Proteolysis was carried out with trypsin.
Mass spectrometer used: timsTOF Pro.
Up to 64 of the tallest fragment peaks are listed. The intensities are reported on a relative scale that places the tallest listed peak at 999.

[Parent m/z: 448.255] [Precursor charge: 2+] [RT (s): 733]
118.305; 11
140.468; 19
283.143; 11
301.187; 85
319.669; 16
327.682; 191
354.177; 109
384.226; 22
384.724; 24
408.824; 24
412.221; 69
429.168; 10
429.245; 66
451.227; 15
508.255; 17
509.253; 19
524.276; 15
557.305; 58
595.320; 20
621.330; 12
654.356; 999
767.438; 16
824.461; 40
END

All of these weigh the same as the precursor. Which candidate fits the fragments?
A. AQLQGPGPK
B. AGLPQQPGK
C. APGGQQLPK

(B)
Matched b and y ions per candidate: 3 for A, 9 for B and 2 for C.

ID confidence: near certain, 99%
Labelled peaks: [(301.19, "y3"), (327.68, "y6^2+"), (354.18, "int(PQQ)"), (384.23, "y7^2+"), (412.22, "y4-NH3"), (429.25, "y4"), (451.23, "int(PQQP)"), (508.26, "int(PQQPG)"), (557.31, "y5"), (595.32, "b6"), (654.36, "y6"), (767.44, "y7"), (824.46, "y8")]